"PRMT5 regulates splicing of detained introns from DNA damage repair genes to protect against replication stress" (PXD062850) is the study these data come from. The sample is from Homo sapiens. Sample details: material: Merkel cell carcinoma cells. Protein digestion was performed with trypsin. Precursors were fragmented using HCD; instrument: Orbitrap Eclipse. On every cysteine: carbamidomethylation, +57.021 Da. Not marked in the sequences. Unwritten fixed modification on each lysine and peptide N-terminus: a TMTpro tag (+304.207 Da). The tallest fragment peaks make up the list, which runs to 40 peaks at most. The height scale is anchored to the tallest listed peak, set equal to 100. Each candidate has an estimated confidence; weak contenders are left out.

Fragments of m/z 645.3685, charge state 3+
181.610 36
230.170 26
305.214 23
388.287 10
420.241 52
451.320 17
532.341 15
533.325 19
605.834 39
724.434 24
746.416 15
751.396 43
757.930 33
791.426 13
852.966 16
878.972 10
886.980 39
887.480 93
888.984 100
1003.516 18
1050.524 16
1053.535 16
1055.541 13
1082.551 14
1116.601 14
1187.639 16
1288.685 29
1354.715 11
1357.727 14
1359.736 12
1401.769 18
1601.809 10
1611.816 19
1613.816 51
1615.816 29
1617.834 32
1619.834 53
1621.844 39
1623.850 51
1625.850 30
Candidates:
1) DILTAIAADLCK + a sodium ion in place of a proton (+21.982 Da) (site open) [very likely]
From protein: Aldehyde dehydrogenase family 3 member A2 (ALDH3A2, P51648) | Species: Homo sapiens
Assignments: 420.241 [b1], 757.930 [y11++], 1288.685 [y9], 724.434 [y3], 305.214 [tag ion], 533.325 [b2], 1003.516 [y6], 1401.769 [y10], 451.320 [y1], 1187.639 [y8], 1116.601 [y7]